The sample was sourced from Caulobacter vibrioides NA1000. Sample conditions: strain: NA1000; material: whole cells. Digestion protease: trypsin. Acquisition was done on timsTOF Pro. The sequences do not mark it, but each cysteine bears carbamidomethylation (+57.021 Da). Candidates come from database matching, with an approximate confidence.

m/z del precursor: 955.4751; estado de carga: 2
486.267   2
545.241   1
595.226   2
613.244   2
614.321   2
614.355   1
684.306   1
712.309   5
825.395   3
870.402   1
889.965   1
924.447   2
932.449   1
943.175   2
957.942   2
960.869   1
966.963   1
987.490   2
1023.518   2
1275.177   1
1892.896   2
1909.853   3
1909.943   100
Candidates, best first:
1) HMDQTVLVVSADQPDVR, 90%
Molecular formula: C80H132N24O28S
Calculated monoisotopic mass: 1908.9364 Da
Mass error: -0.4 ppm
Intensity explained: 85%
Bond coverage: 7 of 16
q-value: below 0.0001
Protein match: Polysaccharide autokinase-related protein hfsB (hfsB, A0A0H3CAV0)
Residues: 180-196
Species: Caulobacter vibrioides
Stretches of unproven order: H1-T5, S10-D12, P14-R17
Explained peaks: 486.267 -> y4+; 595.226 -> b5-H2O+; 613.244 -> b5+; 614.321 -> y5+; 712.309 -> b6+; 825.395 -> b7+; 870.402 -> y8-NH3+; 924.447 -> b8+; 1023.518 -> b9+; 1909.943 -> parent+